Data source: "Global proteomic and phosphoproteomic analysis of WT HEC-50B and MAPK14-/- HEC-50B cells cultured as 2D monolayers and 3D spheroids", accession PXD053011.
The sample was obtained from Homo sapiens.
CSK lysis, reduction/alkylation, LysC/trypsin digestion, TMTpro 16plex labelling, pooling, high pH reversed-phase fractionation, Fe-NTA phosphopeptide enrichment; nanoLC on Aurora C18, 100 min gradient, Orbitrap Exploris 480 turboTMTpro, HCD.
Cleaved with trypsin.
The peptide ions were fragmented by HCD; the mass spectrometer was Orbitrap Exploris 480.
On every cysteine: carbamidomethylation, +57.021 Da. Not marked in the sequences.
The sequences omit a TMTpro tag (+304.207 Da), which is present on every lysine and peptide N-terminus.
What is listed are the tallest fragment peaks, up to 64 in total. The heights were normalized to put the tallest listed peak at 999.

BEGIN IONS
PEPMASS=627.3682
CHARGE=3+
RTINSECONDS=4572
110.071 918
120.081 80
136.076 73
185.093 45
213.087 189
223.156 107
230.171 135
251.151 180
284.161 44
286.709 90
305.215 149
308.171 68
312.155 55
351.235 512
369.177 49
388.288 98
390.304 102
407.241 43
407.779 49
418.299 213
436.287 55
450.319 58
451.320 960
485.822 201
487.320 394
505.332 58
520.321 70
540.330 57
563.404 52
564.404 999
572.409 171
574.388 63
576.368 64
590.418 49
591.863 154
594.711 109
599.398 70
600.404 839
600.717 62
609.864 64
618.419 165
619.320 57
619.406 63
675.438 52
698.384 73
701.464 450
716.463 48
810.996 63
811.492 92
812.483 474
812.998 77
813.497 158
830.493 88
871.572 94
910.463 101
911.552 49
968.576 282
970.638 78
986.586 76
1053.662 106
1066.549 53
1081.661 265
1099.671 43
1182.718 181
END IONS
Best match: IS(ph)IPDVGLHLK (confidence 99%)
Formula: C71[13C]14H145N16[15N]4O24P
Calculated monoisotopic mass: 1879.0829 Da
Precursor mass error: -0.1 ppm
Share of listed intensity explained: 79%
Cleavages seen: 8 of 10
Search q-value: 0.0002
Protein match: Neuroblast differentiation-associated protein AHNAK (AHNAK, Q09666)
Location: 1451-1461
Protein's organism: Homo sapiens
Order not shown by the fragments: S2-I3, P4-D5
Peaks accounted for: y1 451.32, y2 564.40, y3 701.46, y3^2 351.24, y4^2 407.78, y5 871.57, y5^2 436.29, y6 970.64, y6^2 485.82, y8 1182.72, y8^2 591.86, b1 418.30, b3 698.38, b5 910.46, b7 1066.55, b2-98 487.32, b3-98 600.40, b5-98 812.48, b6-98 911.55, b7-98 968.58, b8-98 1081.66, b9-98^2 609.86, a1 390.30, prec-98^3 594.71, int. PD-28 185.09, int. PD 213.09, int. LH-28 223.16, int. LH 251.15, int. GLH 308.17, int. PDV 312.16, int. PDVG 369.18, int. VGLH 407.24, int. PDVGLH 619.32, Imm-H 110.07, tag ion 305.22